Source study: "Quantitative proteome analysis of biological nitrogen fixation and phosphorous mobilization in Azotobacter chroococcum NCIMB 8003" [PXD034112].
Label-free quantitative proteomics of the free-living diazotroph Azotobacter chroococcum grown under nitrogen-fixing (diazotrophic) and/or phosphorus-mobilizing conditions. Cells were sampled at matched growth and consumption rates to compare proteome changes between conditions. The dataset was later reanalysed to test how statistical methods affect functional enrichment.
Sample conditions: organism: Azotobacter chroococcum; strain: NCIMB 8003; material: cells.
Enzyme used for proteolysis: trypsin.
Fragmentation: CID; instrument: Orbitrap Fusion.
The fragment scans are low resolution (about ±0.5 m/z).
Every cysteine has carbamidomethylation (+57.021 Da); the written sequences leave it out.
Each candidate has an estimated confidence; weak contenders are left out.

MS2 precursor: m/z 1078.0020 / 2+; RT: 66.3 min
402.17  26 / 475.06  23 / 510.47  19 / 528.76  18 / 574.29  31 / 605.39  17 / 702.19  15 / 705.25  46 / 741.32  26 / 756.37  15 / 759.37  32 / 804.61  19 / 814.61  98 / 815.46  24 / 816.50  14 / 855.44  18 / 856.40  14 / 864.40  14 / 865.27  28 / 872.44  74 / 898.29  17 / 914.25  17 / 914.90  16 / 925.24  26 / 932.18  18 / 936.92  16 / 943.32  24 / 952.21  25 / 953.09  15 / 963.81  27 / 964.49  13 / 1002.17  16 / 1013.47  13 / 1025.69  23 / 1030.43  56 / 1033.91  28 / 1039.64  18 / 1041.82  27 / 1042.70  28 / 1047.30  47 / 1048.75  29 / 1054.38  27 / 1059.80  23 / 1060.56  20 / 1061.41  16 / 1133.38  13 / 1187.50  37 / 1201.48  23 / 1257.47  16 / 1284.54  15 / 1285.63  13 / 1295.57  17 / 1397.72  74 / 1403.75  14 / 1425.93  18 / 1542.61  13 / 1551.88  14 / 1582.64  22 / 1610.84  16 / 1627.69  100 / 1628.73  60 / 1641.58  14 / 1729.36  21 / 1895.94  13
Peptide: VEVVTPEDYM[+15.9949]GDVMGDLNR (prob. 90%)
Modifications: oxidation on M10
Molecular formula: C90H143N23O34S2
Calculated monoisotopic mass: 2153.9609 Da
Precursor error: +13.2 ppm
Matched intensity: 24%
Cleavages seen: 6 of 18
Neutral mass: 2153.989 Da
Residues the ladder does not order: V1-E2, V3-T5, P6-D12, G15-D16, L17-R19
Interpreted peaks: {"402.17": "y3", "574.29": "y5", "705.25": "y6", "804.61": "y7", "814.61": "y14^2+", "963.81": "y17^2+", "1627.69": "y14", "1628.73": "y14 isotope"}